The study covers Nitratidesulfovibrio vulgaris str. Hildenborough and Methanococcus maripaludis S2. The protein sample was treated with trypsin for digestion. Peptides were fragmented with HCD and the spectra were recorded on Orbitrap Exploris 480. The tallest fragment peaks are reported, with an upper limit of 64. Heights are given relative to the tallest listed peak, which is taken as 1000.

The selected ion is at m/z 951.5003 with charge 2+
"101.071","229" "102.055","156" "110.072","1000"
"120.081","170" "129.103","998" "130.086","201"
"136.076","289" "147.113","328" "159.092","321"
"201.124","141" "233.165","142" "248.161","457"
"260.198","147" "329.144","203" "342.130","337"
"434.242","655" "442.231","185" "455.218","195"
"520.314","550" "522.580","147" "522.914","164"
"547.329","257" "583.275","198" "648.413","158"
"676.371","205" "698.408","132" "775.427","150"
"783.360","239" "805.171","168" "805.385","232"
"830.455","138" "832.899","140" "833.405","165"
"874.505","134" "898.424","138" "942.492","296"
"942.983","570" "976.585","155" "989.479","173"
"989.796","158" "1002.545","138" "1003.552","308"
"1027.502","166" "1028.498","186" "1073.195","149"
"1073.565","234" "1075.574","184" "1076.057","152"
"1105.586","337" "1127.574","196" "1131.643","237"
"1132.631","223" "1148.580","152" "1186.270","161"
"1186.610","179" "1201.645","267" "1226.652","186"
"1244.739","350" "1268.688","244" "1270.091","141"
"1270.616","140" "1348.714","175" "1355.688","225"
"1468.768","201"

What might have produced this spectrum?
GGENNSVLKEVVEIWTK
Est. probability: 0.90
Other contenders: nothing close

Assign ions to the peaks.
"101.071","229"[n/a] "102.055","156"[immonium E] "110.072","1000"[n/a]
"120.081","170"[n/a] "129.103","998"[y1-H2O] "130.086","201"[y1-NH3]
"136.076","289"[n/a] "147.113","328"[y1] "159.092","321"[immonium W]
"201.124","141"[n/a] "233.165","142"[n/a] "248.161","457"[y2]
"260.198","147"[n/a] "329.144","203"[n/a] "342.130","337"[n/a]
"434.242","655"[y3] "442.231","185"[n/a] "455.218","195"[n/a]
"520.314","550"[n/a] "522.580","147"[n/a] "522.914","164"[n/a]
"547.329","257"[y4] "583.275","198"[n/a] "648.413","158"[n/a]
"676.371","205"[y5] "698.408","132"[n/a] "775.427","150"[n/a]
"783.360","239"[n/a] "805.171","168"[n/a] "805.385","232"[n/a]
"830.455","138"[n/a] "832.899","140"[n/a] "833.405","165"[n/a]
"874.505","134"[y7] "898.424","138"[n/a] "942.492","296"[p-H2O²⁺]
"942.983","570"[p-NH3²⁺] "976.585","155"[n/a] "989.479","173"[n/a]
"989.796","158"[n/a] "1002.545","138"[n/a] "1003.552","308"[y8]
"1027.502","166"[n/a] "1028.498","186"[b10] "1073.195","149"[n/a]
"1073.565","234"[n/a] "1075.574","184"[n/a] "1076.057","152"[n/a]
"1105.586","337"[n/a] "1127.574","196"[b11] "1131.643","237"[y9]
"1132.631","223"[n/a] "1148.580","152"[n/a] "1186.270","161"[n/a]
"1186.610","179"[n/a] "1201.645","267"[n/a] "1226.652","186"[b12]
"1244.739","350"[y10] "1268.688","244"[n/a] "1270.091","141"[n/a]
"1270.616","140"[n/a] "1348.714","175"[n/a] "1355.688","225"[b13]
"1468.768","201"[b14]

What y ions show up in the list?
y1, y2, y3, y4, y5, y7, y8, y9 and y10.

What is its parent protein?
Leucine--tRNA ligase (leuS, Q6LZD2, Methanococcus maripaludis), residues 766 to 782.

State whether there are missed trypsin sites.
The count is 1, after K9.